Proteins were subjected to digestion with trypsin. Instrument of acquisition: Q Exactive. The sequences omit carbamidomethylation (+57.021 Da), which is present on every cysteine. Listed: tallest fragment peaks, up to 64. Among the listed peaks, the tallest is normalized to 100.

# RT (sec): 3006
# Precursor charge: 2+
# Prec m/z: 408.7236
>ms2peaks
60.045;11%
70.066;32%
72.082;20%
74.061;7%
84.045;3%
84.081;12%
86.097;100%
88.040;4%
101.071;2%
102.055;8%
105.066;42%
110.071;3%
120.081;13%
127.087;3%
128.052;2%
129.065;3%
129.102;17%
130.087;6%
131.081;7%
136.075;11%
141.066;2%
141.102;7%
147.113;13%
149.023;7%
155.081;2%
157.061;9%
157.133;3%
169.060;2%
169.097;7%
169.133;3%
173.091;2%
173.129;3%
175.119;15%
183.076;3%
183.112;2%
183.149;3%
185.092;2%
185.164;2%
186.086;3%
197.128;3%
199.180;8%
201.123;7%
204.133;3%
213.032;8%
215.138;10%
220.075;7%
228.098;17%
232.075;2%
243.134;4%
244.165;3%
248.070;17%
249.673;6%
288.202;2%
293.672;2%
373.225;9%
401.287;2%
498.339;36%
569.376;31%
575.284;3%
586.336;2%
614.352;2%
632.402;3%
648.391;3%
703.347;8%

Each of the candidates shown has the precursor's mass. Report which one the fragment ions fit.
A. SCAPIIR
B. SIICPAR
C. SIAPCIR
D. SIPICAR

Option A.

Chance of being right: 99%
Fragment annotation: [(60.045, "a1"), (70.066, "immonium P"), (86.097, "immonium L/I"), (141.102, "AP-CO internal"), (169.097, "AP internal"), (175.119, "y1"), (220.075, "a2"), (232.075, "CA internal"), (248.070, "b2"), (249.673, "y4++"), (288.202, "y2"), (401.287, "y3"), (498.339, "y4"), (569.376, "y5")]